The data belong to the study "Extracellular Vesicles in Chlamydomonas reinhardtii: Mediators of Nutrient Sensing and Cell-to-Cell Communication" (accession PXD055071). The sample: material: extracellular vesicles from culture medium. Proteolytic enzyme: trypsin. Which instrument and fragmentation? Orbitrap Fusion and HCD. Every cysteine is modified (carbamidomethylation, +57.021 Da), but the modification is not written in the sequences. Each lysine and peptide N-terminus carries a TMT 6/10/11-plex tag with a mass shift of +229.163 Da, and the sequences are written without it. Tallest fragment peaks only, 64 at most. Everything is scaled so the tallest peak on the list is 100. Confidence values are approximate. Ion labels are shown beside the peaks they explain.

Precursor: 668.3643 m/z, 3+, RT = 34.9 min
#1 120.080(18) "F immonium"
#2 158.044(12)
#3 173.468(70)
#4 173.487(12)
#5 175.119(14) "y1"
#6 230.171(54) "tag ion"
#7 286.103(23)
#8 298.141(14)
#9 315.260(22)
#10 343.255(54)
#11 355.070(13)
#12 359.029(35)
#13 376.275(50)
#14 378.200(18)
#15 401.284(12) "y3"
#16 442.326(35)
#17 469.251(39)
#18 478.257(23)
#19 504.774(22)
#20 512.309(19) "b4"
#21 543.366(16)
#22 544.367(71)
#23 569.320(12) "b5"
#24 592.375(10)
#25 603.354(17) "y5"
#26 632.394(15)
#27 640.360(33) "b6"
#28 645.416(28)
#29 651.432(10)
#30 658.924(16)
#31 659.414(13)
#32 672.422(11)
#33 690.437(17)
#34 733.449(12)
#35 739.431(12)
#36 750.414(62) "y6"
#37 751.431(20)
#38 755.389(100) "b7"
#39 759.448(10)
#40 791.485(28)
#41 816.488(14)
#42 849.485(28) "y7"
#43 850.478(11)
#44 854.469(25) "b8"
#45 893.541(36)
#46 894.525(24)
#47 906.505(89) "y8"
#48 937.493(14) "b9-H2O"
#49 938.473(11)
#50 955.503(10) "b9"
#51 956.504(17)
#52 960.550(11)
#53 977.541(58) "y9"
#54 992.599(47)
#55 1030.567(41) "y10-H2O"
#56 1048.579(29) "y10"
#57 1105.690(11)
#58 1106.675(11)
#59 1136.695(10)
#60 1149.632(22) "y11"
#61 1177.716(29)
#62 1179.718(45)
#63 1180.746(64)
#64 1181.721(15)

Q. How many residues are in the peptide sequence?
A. The peptide has 19 residues.

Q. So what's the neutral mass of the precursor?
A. Using (m/z − 1.00728) × 3, the mass is 2002.071 Da.

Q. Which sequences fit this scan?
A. GPGAGADVTAAGVFSDLLR, very high

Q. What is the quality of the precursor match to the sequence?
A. Compared with the calculated m/z (668.3635), the error amounts to +1.2 ppm.

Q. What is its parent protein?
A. ACT domain-containing protein (CHLRE_18g749447v5, A0A2K3CNJ5), residues 896 to 914.